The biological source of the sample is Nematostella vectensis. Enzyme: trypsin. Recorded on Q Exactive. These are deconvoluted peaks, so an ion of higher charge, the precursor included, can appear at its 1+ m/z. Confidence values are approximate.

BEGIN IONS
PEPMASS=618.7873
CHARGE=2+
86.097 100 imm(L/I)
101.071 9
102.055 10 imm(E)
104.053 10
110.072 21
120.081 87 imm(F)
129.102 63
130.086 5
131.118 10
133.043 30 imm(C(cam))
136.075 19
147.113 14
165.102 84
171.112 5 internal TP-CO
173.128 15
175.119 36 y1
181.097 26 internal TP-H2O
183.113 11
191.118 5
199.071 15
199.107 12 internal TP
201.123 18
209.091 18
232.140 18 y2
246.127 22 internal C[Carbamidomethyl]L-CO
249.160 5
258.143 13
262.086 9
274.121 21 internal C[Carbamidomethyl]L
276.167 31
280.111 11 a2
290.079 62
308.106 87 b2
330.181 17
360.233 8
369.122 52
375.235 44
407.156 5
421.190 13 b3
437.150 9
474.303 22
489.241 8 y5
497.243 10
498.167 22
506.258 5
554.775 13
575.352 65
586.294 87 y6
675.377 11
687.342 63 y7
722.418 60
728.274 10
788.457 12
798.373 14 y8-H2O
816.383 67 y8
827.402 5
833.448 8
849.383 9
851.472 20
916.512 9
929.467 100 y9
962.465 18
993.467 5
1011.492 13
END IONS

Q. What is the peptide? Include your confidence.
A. FC[Carbamidomethyl]LETPAGEGR - 99%

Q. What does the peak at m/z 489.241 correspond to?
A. The identity of the m/z 489.241 peak is y5: the last 5 residues (AGEGR), charge 1+.

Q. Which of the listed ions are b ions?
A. b2 and b3.

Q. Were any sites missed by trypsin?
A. Zero missed sites.